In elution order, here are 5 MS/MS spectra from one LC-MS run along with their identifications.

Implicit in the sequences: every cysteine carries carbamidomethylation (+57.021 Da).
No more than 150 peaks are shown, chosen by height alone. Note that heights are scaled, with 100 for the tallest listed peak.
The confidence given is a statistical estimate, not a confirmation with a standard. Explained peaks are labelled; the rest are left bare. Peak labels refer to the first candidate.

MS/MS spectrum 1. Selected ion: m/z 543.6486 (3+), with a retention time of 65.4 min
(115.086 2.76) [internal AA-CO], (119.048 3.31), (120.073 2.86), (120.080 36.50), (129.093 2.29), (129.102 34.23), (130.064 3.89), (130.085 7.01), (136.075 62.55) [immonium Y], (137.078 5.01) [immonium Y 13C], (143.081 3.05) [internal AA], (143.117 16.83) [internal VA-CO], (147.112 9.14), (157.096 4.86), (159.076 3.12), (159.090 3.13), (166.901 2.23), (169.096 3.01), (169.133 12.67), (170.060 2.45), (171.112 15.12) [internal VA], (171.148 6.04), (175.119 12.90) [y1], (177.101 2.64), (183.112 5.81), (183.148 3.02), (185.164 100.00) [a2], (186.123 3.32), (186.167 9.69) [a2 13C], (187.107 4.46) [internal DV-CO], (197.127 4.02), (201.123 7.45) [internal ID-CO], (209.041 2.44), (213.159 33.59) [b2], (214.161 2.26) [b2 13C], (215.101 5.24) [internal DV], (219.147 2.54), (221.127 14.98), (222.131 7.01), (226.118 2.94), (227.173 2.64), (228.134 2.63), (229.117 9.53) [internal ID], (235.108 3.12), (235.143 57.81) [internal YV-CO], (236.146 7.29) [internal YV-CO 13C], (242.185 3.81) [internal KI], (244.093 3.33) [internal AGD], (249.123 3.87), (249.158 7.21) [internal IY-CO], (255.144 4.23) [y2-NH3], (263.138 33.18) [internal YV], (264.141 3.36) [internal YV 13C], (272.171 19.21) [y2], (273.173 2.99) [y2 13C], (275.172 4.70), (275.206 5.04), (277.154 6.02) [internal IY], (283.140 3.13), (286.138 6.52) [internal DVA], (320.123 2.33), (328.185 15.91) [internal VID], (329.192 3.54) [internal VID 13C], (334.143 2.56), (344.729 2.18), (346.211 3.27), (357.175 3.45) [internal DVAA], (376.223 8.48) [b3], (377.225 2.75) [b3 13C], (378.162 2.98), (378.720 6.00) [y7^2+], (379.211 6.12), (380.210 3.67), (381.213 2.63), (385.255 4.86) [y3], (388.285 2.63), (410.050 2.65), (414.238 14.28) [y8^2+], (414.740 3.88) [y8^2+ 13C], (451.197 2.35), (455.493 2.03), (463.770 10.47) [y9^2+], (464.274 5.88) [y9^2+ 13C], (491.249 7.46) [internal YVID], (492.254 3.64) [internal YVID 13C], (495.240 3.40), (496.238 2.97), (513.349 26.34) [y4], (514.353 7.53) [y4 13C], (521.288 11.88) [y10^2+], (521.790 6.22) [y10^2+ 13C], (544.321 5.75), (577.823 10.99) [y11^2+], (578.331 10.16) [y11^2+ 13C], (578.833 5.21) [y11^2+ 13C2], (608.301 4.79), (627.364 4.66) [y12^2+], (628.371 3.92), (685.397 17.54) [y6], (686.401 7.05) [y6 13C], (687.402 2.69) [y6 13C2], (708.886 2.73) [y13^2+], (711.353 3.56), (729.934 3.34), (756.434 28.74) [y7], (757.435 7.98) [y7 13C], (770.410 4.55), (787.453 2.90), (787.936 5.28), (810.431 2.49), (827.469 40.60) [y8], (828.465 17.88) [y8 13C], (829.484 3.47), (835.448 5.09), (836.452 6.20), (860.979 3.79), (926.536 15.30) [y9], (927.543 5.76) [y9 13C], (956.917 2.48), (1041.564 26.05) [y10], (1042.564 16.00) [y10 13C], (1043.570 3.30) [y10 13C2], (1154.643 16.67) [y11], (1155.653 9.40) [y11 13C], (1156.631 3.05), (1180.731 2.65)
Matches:
1. VIYVIDVAAGDKIPR	firm, 99%
Calculated mass: 1627.9297 Da | Stretches of unproven order: V1-I2, G10-D11

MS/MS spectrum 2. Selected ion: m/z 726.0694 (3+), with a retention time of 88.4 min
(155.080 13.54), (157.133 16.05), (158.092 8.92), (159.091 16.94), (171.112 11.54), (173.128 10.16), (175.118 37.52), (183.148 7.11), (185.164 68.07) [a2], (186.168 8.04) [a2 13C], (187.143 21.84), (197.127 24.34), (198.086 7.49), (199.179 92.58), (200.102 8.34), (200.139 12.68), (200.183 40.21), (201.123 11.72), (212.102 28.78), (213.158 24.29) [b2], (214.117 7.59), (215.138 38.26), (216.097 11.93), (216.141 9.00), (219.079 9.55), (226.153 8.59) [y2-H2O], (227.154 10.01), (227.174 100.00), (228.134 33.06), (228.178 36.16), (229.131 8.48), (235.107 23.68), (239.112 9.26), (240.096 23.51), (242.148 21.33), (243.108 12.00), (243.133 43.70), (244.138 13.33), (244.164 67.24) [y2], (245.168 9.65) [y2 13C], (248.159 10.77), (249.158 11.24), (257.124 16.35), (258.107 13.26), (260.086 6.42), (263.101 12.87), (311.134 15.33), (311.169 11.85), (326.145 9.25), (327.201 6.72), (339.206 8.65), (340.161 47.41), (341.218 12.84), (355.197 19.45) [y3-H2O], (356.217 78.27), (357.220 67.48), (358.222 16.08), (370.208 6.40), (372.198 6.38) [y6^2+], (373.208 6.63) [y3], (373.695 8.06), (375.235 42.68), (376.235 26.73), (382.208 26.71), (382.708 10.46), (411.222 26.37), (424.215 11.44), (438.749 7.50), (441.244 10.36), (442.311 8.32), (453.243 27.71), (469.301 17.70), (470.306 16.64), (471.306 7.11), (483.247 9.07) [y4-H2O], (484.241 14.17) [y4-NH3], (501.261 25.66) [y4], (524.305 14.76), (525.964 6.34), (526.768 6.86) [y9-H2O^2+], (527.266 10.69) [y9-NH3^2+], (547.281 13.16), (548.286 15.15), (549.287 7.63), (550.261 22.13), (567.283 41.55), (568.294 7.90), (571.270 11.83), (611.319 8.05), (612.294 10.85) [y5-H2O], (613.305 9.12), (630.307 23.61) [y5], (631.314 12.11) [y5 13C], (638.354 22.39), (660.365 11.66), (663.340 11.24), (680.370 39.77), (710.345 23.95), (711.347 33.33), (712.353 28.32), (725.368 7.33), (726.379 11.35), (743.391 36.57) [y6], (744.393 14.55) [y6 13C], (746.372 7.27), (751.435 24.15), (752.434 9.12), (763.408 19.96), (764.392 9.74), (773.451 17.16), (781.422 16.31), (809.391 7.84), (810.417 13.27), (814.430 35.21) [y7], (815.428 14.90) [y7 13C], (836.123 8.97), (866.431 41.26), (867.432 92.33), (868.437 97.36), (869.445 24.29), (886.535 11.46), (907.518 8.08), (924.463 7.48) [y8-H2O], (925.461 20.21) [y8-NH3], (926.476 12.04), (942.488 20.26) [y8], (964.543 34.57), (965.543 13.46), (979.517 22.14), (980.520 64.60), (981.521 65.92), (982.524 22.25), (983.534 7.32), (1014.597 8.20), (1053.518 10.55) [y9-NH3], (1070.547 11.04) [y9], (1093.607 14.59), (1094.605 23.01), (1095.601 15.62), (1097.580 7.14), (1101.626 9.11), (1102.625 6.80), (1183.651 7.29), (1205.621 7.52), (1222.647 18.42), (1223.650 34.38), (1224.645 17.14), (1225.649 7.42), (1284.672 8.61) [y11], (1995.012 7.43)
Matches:
1. LVPNQLNITLQQALEQEPK	firm, 99%
Calculated mass: 2175.1899 Da | Stretches of unproven order: L1-V2, P3-I8, T9-L10, P18-K19

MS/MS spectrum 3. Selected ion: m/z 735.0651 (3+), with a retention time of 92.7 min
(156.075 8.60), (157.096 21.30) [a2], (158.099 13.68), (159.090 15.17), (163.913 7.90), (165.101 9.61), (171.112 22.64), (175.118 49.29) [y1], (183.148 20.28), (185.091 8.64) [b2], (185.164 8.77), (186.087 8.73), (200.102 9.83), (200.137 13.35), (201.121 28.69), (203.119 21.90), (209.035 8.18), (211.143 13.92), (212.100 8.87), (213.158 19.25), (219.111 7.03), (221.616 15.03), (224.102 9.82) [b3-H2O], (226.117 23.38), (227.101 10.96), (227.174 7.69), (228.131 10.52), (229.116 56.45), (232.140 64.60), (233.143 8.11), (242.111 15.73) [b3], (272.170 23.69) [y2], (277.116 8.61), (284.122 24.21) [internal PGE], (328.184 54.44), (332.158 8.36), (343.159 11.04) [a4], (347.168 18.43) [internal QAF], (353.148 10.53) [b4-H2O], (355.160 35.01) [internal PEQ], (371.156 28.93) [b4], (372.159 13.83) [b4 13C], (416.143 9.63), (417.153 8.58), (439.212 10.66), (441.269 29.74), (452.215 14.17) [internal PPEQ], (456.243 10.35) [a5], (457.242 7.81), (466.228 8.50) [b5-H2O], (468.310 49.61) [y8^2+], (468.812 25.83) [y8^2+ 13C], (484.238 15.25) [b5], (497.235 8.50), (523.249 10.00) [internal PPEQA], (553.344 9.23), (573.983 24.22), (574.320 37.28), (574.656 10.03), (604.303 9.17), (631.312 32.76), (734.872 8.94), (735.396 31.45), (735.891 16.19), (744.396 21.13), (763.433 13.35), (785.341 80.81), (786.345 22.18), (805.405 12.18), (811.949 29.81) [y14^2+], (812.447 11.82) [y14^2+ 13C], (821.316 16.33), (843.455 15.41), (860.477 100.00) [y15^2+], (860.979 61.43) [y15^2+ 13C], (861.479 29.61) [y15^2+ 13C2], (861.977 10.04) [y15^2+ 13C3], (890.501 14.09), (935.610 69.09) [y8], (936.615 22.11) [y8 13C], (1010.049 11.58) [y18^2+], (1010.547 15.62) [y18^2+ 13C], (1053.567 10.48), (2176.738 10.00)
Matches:
1. SPGELPPEQAFDPIALLRPR	good, 90%
Calculated mass: 2202.1797 Da | Stretches of unproven order: S1-P2, P7-D12, P13-R18

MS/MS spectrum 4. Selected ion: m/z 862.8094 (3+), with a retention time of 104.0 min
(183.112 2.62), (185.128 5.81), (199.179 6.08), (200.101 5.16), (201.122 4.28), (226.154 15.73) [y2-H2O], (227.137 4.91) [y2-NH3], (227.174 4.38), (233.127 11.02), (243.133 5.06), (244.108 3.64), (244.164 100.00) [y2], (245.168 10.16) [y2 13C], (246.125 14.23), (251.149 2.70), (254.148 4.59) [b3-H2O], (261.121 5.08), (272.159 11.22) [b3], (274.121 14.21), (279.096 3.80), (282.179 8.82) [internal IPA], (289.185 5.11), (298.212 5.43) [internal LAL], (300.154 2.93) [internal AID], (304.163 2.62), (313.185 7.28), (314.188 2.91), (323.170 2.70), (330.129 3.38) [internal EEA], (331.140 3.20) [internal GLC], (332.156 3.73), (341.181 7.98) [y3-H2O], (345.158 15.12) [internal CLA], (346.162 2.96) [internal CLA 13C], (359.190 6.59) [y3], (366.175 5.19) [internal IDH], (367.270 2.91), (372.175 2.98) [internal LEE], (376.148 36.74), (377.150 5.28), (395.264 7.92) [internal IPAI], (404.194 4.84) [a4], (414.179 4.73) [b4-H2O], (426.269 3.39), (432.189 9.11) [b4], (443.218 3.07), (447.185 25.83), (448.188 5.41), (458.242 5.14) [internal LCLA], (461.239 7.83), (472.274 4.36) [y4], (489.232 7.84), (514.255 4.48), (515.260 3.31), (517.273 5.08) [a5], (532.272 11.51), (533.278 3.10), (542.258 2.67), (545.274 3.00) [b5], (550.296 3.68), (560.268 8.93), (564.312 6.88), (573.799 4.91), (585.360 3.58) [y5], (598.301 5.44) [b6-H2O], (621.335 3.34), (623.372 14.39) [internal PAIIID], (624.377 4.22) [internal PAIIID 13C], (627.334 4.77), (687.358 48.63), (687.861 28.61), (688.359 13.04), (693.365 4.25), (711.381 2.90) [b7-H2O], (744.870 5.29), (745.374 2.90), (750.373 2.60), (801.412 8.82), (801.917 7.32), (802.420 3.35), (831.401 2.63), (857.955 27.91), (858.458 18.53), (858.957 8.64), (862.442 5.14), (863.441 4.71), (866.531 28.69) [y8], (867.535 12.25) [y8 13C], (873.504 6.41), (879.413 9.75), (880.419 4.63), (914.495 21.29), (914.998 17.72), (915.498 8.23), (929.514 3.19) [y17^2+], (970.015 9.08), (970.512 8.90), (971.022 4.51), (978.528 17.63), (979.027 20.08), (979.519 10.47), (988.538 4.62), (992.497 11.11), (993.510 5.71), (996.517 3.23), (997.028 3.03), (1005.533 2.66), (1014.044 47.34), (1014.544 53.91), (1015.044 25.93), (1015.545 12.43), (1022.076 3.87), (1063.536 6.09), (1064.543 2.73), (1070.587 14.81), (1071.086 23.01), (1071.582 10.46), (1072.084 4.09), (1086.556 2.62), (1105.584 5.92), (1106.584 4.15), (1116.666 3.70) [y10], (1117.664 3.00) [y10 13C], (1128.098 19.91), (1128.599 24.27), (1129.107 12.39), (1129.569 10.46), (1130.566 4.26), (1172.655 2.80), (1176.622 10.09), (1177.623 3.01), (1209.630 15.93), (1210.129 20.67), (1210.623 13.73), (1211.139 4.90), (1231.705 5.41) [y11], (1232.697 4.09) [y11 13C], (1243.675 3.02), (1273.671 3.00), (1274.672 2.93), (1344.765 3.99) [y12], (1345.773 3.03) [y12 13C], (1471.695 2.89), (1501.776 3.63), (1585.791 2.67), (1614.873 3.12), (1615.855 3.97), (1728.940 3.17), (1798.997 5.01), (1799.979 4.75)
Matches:
1. TGLCLALLEEAAIDHIPAIIIDPK	firm, 99%
Calculated mass: 2585.4139 Da | Stretches of unproven order: T1-L3, A6-L7, L8-A12, H15-I16, P17-I19, P23-K24

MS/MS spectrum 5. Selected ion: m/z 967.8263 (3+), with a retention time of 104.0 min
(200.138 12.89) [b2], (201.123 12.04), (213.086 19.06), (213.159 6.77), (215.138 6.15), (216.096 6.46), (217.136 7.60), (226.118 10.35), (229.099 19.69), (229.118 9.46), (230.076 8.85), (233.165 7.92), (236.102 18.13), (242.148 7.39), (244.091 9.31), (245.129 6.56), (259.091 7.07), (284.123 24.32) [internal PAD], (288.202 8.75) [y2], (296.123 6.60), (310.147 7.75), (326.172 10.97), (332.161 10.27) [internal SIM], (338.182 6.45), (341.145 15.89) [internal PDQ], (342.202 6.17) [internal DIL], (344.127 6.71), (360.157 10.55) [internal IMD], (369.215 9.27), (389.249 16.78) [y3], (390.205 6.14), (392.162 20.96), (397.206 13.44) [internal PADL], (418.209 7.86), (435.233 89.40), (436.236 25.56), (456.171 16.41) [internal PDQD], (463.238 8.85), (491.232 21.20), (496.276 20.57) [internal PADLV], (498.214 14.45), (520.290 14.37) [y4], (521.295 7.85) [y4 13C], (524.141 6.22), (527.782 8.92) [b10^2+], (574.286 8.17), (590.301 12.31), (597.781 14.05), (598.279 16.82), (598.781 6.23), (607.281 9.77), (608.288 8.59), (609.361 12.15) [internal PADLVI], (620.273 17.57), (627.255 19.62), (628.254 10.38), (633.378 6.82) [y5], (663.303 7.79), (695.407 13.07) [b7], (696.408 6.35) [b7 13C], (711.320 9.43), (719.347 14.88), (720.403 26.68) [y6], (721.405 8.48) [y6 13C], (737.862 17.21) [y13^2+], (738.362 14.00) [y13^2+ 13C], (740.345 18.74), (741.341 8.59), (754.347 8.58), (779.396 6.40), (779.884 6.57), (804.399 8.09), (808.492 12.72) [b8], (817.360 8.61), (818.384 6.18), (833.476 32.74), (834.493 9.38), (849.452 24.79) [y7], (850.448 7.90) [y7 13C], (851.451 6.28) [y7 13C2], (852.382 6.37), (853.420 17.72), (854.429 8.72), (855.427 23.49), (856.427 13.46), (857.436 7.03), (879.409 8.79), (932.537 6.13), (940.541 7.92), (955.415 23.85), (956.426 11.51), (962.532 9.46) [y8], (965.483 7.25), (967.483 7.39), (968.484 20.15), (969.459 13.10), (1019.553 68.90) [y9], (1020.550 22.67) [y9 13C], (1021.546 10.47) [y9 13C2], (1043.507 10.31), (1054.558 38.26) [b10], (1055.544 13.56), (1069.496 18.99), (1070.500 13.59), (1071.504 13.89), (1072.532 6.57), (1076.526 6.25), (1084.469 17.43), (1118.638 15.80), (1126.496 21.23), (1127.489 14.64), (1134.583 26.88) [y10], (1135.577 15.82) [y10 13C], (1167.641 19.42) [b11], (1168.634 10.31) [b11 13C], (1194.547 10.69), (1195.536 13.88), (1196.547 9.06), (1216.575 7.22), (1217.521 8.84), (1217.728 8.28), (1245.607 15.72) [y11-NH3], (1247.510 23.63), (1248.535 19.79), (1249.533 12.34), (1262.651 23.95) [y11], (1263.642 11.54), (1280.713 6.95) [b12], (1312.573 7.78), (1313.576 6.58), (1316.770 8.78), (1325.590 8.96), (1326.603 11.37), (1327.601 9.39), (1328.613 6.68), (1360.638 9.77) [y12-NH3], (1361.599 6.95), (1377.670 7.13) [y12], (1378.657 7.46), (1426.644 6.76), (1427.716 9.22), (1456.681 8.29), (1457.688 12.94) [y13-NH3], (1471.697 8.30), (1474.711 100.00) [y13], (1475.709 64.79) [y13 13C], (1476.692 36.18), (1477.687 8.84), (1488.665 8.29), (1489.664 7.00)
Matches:
1. AKPADLVIMDILM[Oxidation]PDQDGLESIMTLR	firm, 99%
Calculated mass: 2900.4697 Da | Stretches of unproven order: A1-K2, P3-V7, M9-D10, L25-R26

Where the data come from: The biological source of the sample is Nitrospira moscoviensis. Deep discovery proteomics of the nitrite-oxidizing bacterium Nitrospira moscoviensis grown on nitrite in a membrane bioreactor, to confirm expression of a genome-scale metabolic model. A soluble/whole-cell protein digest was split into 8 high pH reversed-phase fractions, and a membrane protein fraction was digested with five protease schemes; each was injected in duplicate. Conditions of this sample: run type: fraction series; strain: M-1; genome: NZ_CP011801.1; material: cells; medium: NOB mineral salts medium with nitrite; setting: membrane bioreactor, steady state; extract: soluble protein fraction, high pH reversed-phase fractionated; fraction: high pH fraction 6. Protein digestion was performed with trypsin. Tandem mass spectra were obtained on Q Exactive.